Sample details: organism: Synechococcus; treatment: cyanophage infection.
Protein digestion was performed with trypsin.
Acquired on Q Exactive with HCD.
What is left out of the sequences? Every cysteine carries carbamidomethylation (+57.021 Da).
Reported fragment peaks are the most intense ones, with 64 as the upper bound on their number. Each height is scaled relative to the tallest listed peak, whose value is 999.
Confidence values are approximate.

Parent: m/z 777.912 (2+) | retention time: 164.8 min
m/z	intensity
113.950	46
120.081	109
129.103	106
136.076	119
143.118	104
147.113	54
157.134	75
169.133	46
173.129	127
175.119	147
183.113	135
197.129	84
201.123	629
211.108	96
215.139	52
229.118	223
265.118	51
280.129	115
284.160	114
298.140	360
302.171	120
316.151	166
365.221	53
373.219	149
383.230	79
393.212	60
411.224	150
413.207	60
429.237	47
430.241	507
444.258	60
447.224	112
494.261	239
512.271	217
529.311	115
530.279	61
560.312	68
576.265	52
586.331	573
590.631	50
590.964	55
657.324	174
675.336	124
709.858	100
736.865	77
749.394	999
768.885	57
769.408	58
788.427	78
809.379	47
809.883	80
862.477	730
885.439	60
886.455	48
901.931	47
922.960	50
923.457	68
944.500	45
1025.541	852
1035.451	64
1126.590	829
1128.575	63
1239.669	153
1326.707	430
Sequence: EVSLTYIYGVGPTR, probability 99%
Mods: none
Theoretical neutral mass: 1553.8090 Da
Share of listed intensity explained: 74%
Cleavage: one end was not made by the enzyme
Interpreted peaks: y1 (175.119) | y3 (373.219) | y4 (430.241) | y5 (529.311) | y6 (586.331) | y7 (749.394) | y8 (862.477) | y9 (1025.541) | y10 (1126.590) | y11 (1239.669) | y12 (1326.707) | b2 (229.118) | b3 (316.151) | b4 (429.237) | b5 (530.279) | b2-H2O (211.108) | b3-H2O (298.140) | b4-H2O (411.224) | b5-H2O (512.271) | b6-H2O (675.336) | b7-H2O (788.427) | a2 (201.123) | internal-LT-H2O (197.129) | internal-LT (215.139) | internal-TY (265.118) | internal-SLT-H2O (284.160) | internal-SLT (302.171) | immonium Y (136.076)